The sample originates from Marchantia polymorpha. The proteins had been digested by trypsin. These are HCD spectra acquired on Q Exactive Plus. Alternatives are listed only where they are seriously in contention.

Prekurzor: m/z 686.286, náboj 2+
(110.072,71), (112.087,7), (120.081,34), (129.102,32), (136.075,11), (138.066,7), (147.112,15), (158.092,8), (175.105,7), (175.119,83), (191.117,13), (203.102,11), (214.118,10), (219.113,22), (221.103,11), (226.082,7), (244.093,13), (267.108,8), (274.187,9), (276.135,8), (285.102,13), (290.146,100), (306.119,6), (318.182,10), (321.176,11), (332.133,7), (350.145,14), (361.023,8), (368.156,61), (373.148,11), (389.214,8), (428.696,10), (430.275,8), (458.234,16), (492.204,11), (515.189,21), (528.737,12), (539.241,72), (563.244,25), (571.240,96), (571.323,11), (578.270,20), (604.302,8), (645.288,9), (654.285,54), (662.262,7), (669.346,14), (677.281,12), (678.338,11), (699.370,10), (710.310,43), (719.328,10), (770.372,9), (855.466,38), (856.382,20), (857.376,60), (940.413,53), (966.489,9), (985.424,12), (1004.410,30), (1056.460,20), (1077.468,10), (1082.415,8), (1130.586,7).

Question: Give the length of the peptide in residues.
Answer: It contains 11 residues.

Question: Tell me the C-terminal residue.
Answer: Residue: arginine (R).

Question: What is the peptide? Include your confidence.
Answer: TEHM(ox)FFASDDR [99%]

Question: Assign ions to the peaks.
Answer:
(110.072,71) [immonium H], (112.087,7) [immonium R-NH3], (120.081,34) [immonium F], (129.102,32) [unknown], (136.075,11) [unknown], (138.066,7) [unknown], (147.112,15) [unknown], (158.092,8) [y1-NH3], (175.105,7) [unknown], (175.119,83) [y1], (191.117,13) [internal-FA-CO], (203.102,11) [a2], (214.118,10) [unknown], (219.113,22) [internal-FA], (221.103,11) [unknown], (226.082,7) [unknown], (244.093,13) [unknown], (267.108,8) [internal-EH], (274.187,9) [unknown], (276.135,8) [unknown], (285.102,13) [internal-HM(ox)], (290.146,100) [y2], (306.119,6) [unknown], (318.182,10) [unknown], (321.176,11) [unknown], (332.133,7) [unknown], (350.145,14) [b3-H2O], (361.023,8) [unknown], (368.156,61) [b3], (373.148,11) [unknown], (389.214,8) [unknown], (428.696,10) [unknown], (430.275,8) [unknown], (458.234,16) [unknown], (492.204,11) [y4], (515.189,21) [b4], (528.737,12) [unknown], (539.241,72) [y9-CH4SO 2+], (563.244,25) [y5], (571.240,96) [y9 2+], (571.323,11) [unknown], (578.270,20) [unknown], (604.302,8) [unknown], (645.288,9) [unknown], (654.285,54) [precursor-CH4SO 2+], (662.262,7) [b5], (669.346,14) [unknown], (677.281,12) [precursor-H2O 2+], (678.338,11) [unknown], (699.370,10) [unknown], (710.310,43) [y6], (719.328,10) [unknown], (770.372,9) [unknown], (855.466,38) [unknown], (856.382,20) [unknown], (857.376,60) [y7], (940.413,53) [y8-CH4SO], (966.489,9) [unknown], (985.424,12) [unknown], (1004.410,30) [y8], (1056.460,20) [unknown], (1077.468,10) [y9-CH4SO], (1082.415,8) [b9], (1130.586,7) [unknown].

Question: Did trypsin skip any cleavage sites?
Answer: Missed sites: 0.

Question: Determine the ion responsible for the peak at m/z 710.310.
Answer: The ion y6 accounts for m/z 710.310: the last 6 residues (FASDDR), charge 1+.

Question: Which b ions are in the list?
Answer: b3, b4, b5 and b9.

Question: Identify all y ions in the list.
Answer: y1, y2, y4, y5, y6, y7, y8 and y9.